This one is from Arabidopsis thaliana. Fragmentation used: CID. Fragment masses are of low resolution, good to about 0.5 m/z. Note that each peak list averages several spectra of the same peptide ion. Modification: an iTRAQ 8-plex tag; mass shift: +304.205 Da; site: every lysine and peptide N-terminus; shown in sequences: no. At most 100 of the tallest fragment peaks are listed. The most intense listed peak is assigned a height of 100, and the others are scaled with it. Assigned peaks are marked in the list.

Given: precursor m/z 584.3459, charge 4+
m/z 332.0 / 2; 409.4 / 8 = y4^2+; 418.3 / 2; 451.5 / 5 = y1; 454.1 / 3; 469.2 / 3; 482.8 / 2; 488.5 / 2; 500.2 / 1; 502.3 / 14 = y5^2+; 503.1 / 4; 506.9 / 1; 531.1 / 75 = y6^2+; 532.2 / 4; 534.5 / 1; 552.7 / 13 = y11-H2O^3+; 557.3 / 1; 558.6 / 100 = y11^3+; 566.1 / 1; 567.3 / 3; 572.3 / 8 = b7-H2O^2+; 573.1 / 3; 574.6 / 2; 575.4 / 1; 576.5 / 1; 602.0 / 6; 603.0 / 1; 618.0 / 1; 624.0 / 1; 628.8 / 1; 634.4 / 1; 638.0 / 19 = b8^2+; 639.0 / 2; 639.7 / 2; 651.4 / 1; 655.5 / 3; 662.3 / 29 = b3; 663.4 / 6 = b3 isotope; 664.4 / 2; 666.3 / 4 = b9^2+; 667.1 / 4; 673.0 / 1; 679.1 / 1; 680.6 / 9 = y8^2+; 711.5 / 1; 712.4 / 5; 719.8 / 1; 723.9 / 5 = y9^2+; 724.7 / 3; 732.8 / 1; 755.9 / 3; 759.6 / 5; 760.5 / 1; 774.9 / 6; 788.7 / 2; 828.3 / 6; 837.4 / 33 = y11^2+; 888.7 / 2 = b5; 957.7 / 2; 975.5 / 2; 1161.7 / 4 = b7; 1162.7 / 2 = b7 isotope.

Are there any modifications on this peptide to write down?
None.

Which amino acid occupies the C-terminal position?
The residue is lysine (K).

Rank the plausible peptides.
ILMPESWIGWPLRK, almost certain

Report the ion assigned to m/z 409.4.
m/z 409.4 = y4^2+; the last 4 residues (PLRK), charge 2+.

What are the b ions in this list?
b3, b5, b7, b8 and b9.